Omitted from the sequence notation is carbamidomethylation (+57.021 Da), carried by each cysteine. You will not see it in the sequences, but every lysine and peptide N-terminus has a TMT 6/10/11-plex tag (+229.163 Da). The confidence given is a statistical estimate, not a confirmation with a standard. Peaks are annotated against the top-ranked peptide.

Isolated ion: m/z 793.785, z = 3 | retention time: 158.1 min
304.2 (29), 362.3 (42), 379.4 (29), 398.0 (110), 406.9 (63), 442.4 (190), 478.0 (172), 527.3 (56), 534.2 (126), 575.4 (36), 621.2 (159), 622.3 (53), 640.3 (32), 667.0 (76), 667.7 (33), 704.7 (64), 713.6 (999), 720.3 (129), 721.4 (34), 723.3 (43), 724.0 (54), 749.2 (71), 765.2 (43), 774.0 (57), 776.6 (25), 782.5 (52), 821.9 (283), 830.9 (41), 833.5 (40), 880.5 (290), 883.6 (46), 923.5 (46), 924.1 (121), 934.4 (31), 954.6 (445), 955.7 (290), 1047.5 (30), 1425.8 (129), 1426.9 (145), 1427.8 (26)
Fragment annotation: {"304.2": "y2+ +ER", "534.2": "y4+ +DD", "621.2": "y5+ +S", "720.3": "y6+ +V", "833.5": "y7+ +L", "934.4": "y8+ +T", "1047.5": "y9+ +L", "1425.8": "y13+", "713.6": "y13++", "749.2": "y14++ +A", "527.3": "b3+ +SPL", "640.3": "b4+ +L", "883.6": "b7+ +TAA", "442.4": "b7++", "954.6": "b8+ +A", "478.0": "b8++", "667.0": "b12++", "774.0": "b14++ +LT", "880.5": "b16++ +LV", "821.9": "b15-H2O++ or b15-NH3++", "622.3": "y5+ iso1", "721.4": "y6+ iso1", "955.7": "b8+ iso1"}
Sequence: SPLLTAAAPPLALTLVSDDER (0.99)
Monoisotopic mass: 2378.3260 Da
Share of listed intensity explained: 79%
Bonds covered: 11 of 20
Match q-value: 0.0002
Source protein: Uncharacterized protein (PAPYR_8634, A0ABQ8UA62)
Residues: 562-582
Organism: Paratrimastix pyriformis
Measured neutral mass: 2378.333 Da

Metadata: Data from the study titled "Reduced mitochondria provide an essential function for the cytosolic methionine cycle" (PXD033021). The origin of the sample is Paratrimastix pyriformis. Conditions of this sample: material: cells; tmt channels: differential centrifugation subcellular fractions (LOPIT). Protease: trypsin. Spectra were acquired by CID fragmentation; the instrument was Orbitrap Fusion. Fragments were measured at unit resolution, so match them within 0.5 m/z.